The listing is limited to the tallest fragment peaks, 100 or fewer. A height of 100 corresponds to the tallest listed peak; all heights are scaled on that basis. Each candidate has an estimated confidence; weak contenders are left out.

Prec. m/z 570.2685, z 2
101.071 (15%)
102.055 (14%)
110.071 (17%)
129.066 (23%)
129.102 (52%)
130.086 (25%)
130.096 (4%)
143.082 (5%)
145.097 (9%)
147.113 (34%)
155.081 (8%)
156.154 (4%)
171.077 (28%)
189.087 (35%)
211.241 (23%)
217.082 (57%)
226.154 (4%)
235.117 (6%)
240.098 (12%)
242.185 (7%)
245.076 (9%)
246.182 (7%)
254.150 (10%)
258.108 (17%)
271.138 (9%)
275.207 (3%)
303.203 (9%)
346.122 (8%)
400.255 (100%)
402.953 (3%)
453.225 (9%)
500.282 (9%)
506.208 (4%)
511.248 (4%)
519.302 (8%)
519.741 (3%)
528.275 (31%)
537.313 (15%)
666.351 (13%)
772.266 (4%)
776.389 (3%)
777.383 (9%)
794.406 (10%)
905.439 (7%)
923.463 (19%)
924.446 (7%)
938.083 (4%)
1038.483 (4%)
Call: TDEQEHPGVK 0.99
Modified residues: none
Formula: C47H74N14O19
Calculated mass: 1138.5255 Da
Share of listed intensity explained: 73%
Backbone bonds with an ion: 9 of 9
Species: Bacillus subtilis
Measured neutral mass: 1138.522 Da
Marked peaks:
101.071 immonium Q
102.055 immonium E
110.071 immonium H
129.102 y1-H2O
130.086 y1-NH3
147.113 y1
155.081 internal-PG
189.087 a2
217.082 b2
235.117 internal-HP
240.098 internal-EQ-H2O
245.076 internal-DE
246.182 y2
254.150 internal-PGV
258.108 internal-EQ
303.203 y3
346.122 b3
400.255 y4
453.225 y8-H2O++
519.741 y9++
537.313 y5
666.351 y6
777.383 y7-NH3
794.406 y7
905.439 y8-H2O
923.463 y8
1038.483 y9

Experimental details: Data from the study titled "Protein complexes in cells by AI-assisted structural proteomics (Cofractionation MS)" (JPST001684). Organism: Bacillus subtilis subsp. subtilis str. 168. Recorded for this sample: strain: 168. Peptides were produced with trypsin as the protease. Instrument = Q Exactive.